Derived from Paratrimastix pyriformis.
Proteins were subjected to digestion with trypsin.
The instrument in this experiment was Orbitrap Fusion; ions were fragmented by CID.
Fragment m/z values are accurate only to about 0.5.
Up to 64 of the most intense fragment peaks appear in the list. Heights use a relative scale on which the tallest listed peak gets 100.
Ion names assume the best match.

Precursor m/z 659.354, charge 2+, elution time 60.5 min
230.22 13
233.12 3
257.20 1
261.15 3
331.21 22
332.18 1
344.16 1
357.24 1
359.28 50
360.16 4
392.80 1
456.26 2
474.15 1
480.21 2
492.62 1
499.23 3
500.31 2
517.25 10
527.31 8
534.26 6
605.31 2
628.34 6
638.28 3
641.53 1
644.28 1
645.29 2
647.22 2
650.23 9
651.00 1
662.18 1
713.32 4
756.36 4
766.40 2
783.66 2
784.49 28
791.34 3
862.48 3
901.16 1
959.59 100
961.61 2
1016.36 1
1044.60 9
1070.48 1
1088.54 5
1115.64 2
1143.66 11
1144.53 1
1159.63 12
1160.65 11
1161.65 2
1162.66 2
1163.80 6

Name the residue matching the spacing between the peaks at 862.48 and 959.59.
The difference is 97.11, which corresponds to proline (P), residue mass 97.05.

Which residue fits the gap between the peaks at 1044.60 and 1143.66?
Spacing 99.06 -> valine (V), residue mass 99.07.

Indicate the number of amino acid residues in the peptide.
It contains 10 residues.

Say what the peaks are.
534.26: y4, 791.34: y7, 862.48: y8, 959.59: y9, 359.28: b1, 456.26: b2, 527.31: b3, 713.32: b5, 784.49: b6, 1044.60: b8, 1143.66: b9, 517.25: y4-NH3, 645.29: y6-NH3, 638.28: b4-H2O, 331.21: a1, 499.23: a3, 628.34: a4, 756.36: a6, 650.23: p-H2O 2+, 360.16: b1 isotope, 1144.53: b9 isotope

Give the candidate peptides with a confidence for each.
[+229.1629]-EPAEGAPYVR [high]

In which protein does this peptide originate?
Vacuolar membrane protease (PAPYR_1051, A0ABQ8UTE9), residues 732 to 741.

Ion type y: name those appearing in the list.
y4, y7, y8 and y9.

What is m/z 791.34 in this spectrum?
Peak at m/z 791.34, assigned y7: the last 7 residues (EGAPYVR), charge 1+.

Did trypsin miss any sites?
None were missed.